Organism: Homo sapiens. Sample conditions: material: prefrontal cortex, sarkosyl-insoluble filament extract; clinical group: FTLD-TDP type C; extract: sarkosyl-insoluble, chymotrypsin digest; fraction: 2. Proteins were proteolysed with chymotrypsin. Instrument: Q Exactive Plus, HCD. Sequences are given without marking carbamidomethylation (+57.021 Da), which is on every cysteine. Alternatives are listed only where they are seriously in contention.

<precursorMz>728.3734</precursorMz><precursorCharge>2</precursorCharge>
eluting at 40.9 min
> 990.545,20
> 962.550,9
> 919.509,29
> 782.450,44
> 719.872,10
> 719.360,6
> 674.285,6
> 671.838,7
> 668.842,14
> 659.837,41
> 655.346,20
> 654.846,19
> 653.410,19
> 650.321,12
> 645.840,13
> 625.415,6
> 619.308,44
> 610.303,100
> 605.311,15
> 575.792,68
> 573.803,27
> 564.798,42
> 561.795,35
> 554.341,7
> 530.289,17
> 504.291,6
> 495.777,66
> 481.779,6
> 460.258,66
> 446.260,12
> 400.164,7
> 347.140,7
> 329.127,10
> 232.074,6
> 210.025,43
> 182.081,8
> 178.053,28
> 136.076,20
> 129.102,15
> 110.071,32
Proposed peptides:
1. RGLQVVEHACSVT, 99%
Modified residues: only the fixed ones
Chemical formula: C60H102N20O20S
Mass error: +1.5 ppm
Explained intensity: 64%
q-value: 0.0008
Taxon: Homo sapiens
Termini: one end was not made by the enzyme
Stretches of unproven order: G2-V5
Assignments: imm. H 110.071, int AC 232.074, int CSV-H2O 329.127, int CSV 347.140, b8++ 460.258, b9++ 495.777, b5+ 554.341, b10++ 575.792, b11-H2O++ 610.303, b11++ 619.308, a6+ 625.415, y12++ 650.321, b6+ 653.410, b12-H2O++ 659.837, b12++ 668.842, y6+ 674.285, parent-H2O++ 719.360, b7+ 782.450, b8+ 919.509, a9+ 962.550, b9+ 990.545